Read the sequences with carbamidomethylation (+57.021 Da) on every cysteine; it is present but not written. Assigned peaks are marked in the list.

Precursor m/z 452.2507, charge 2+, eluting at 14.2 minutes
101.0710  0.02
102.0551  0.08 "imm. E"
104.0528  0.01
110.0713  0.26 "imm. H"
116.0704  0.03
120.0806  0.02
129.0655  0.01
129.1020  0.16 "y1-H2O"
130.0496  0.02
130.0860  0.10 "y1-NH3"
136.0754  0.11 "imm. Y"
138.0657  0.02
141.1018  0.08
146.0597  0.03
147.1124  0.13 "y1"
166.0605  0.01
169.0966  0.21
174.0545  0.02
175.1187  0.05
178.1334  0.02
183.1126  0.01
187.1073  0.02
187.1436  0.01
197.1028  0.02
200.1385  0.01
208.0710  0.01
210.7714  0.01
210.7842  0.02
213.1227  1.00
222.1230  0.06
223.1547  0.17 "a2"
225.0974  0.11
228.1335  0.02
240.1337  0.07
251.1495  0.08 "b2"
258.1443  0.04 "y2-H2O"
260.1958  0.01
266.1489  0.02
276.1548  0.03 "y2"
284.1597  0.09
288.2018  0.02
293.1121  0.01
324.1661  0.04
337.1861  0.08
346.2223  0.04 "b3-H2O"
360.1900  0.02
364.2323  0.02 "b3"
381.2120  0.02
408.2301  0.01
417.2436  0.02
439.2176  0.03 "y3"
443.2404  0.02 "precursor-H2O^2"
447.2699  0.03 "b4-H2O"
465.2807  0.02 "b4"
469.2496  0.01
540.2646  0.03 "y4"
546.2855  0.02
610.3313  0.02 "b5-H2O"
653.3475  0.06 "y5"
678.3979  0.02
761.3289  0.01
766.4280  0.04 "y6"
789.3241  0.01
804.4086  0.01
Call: HILTYEK - 0.99
Monoisotopic mass: 902.4862 Da | Error: +0.8 ppm | Intensity explained: 38% | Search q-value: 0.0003 | Source protein: Spectrin beta chain (LOC116290061, A0A6P8HCV3) | Protein positions: 1978-1984 | Order taken from the database: none

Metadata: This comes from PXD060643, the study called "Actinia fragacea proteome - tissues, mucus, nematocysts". The sample under study is from Actinia fragacea. Conditions of this sample: extract: SDT buffer protein extract, trypsin digest. Enzyme used for proteolysis: trypsin. The mass spectrometer was Q Exactive HF.